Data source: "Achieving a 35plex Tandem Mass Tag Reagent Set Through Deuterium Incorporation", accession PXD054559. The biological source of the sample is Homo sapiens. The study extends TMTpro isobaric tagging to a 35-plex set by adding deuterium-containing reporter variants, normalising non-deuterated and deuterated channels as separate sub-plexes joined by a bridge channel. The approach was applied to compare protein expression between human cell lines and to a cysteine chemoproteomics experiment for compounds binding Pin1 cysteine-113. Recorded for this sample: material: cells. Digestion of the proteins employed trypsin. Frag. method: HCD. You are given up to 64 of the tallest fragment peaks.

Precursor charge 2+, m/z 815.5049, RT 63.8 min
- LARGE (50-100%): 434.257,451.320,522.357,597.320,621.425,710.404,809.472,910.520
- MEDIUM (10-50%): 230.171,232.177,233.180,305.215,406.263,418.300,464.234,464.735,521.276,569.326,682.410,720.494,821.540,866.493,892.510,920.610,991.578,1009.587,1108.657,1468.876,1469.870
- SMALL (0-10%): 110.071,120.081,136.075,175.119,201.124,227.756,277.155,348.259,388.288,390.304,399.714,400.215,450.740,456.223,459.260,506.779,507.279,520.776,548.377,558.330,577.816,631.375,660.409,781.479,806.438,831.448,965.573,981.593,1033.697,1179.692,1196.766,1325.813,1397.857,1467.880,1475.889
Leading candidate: (tmtpro)-EYLVTVVAK(tmtpro)
Match probability: 99%
Precursor mass error: -2.8 ppm | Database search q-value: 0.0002 | Protein: Protocadherin Fat 1 (FAT1, Q14517) | Position in protein: 2149-2157 | Observed mass: 1628.995 Da | Order not shown by the fragments: none
Peak identities: immonium Y = 136.075, int. VT = 201.124, int. YL = 277.155, intact tag = 305.215, a1 = 406.263, b1 = 434.257, y1 = 451.320, y2 = 522.357, a2 = 569.326, b2 = 597.320, y3 = 621.425, a3 = 682.410, b3 = 710.404, y4 = 720.494, a4 = 781.479, b4 = 809.472, y5 = 821.540, b5-H2O = 892.510, b5 = 910.520, y6 = 920.610, a6 = 981.593, b6-H2O = 991.578, b6 = 1009.587, y7 = 1033.697, b7 = 1108.657, b8 = 1179.692, y8 = 1196.766